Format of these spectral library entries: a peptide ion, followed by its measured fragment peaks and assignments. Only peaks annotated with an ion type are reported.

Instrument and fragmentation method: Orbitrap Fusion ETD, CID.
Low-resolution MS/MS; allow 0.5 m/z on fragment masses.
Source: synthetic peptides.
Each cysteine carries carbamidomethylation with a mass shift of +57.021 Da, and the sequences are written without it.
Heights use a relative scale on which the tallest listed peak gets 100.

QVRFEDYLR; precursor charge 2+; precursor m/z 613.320
(175.11, 2) = y1, (366.35, 2) = b3-H2O, (451.30, 61) = y3, (452.26, 11) = y3 isotope,
(566.33, 7) = y4, (567.30, 3) = y4 isotope, (604.64, 100) = p-H2O++, (660.37, 6) = b5,
(661.42, 1) = b5 isotope, (695.41, 2) = y5, (757.37, 8) = b6-H2O, (775.42, 57) = b6,
(776.36, 17) = b6 isotope, (842.44, 6) = y6, (843.46, 2) = y6 isotope, (938.51, 4) = b7,
(939.52, 2) = b7 isotope, (981.54, 2) = y7-NH3, (982.60, 1) = y7-NH3 isotope, (1051.54, 8) = b8,
(1052.53, 3) = b8 isotope
Conf.: 99%

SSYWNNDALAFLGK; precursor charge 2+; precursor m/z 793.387
(317.25, 33) = y3, (320.13, 17) = b3-H2O, (464.31, 60) = y4, (465.27, 17) = y4 isotope,
(496.22, 10) = a4, (524.30, 17) = b4, (535.39, 56) = y5, (536.36, 26) = y5 isotope,
(624.81, 25) = y11++, (638.28, 9) = b5, (648.46, 28) = y6, (649.46, 10) = y6 isotope,
(706.59, 100) = y12++, (719.53, 24) = y7, (720.52, 11) = y7 isotope, (752.24, 10) = b6,
(784.70, 62) = p-H2O++, (834.44, 27) = y8, (835.47, 13) = y8 isotope, (867.37, 8) = b7,
(921.34, 12) = b8-NH3, (948.52, 40) = y9, (949.52, 24) = y9 isotope, (1033.49, 9) = b9-H2O,
(1034.42, 15) = b9-NH3, (1035.43, 11) = b9-NH3 isotope, (1051.46, 18) = b9, (1052.44, 9) = b9 isotope,
(1062.52, 84) = y10, (1063.54, 57) = y10 isotope, (1104.50, 9) = b10-H2O, (1105.43, 18) = b10-NH3,
(1106.45, 11) = b10-NH3 isotope, (1122.43, 19) = b10, (1123.44, 13) = b10 isotope, (1248.62, 41) = y11,
(1249.62, 32) = y11 isotope, (1252.50, 14) = b11-NH3, (1269.48, 19) = b11, (1270.49, 13) = b11 isotope,
(1365.55, 15) = b12-NH3, (1366.56, 9) = b12-NH3 isotope, (1382.56, 21) = b12, (1383.56, 19) = b12 isotope
Conf.: 99%